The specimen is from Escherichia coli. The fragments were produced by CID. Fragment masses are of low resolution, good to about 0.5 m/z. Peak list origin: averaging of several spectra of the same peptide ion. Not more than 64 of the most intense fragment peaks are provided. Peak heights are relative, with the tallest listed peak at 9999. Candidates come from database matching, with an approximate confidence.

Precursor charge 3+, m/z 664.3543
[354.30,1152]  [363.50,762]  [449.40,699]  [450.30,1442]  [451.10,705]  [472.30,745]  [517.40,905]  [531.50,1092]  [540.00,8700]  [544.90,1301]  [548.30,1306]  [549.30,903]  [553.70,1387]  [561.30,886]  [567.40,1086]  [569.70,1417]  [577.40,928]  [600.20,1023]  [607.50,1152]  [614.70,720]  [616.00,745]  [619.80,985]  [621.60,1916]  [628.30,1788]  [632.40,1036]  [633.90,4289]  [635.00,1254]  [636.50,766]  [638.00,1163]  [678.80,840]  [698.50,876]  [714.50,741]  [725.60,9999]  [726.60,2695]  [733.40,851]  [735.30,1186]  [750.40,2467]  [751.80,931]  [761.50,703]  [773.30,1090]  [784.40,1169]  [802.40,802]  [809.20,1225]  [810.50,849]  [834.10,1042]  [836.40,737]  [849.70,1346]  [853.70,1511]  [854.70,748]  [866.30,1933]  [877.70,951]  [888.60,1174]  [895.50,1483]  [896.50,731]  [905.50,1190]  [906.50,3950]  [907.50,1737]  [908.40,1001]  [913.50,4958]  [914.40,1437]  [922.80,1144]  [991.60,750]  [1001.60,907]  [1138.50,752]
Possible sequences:
1. FLDSTADYPQQPGVVLIK - 0.99
Modifications: none; Elemental formula: C92H143N21O28; Calculated monoisotopic mass: 1990.0411 Da; Intensity explained: 48%; Backbone bonds with an ion: 8 of 17; Protein's organism: Escherichia coli
Annotated peaks: [(472.30, "y4"), (725.60, "y7"), (363.50, "y7^2+"), (853.70, "y8"), (540.00, "y10^2+"), (621.60, "y11^2+"), (714.50, "y13^2+"), (866.30, "y16^2+"), (922.80, "y17^2+"), (750.40, "b7"), (913.50, "b8"), (1138.50, "b10"), (633.90, "b11^2+"), (895.50, "b8-H2O"), (726.60, "y7 isotope"), (854.70, "y8 isotope"), (896.50, "b8-H2O isotope"), (914.40, "b8 isotope")]